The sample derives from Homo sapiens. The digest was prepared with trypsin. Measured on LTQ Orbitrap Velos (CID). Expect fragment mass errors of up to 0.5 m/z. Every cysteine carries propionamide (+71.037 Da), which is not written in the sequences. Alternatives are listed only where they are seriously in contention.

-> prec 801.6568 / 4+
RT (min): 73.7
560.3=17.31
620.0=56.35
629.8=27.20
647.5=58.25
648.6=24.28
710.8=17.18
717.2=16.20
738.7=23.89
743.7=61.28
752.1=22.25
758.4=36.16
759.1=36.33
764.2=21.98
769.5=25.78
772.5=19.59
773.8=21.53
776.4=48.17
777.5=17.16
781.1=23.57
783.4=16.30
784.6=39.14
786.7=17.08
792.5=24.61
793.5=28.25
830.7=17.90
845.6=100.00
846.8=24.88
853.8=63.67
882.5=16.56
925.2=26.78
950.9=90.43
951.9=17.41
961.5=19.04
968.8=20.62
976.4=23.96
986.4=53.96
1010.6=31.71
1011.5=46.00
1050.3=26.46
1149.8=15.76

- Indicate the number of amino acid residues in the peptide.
  Peptide length = 27 residues.

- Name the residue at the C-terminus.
  R, that is, arginine.

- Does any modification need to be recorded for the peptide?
  None to report.

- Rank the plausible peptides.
  RAPLRPEVPEIQECPIAQESLESQEQR (99%)

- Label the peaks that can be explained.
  [(560.3, "y4"), (629.8, "b11++"), (647.5, "y5"), (648.6, "y5 isotope"), (743.7, "b19+++"), (776.4, "y6"), (777.5, "y6 isotope"), (792.5, "a7"), (845.6, "b14++"), (925.2, "b24+++"), (950.9, "b16++"), (976.4, "y8"), (986.4, "b17++"), (1050.3, "b18++")]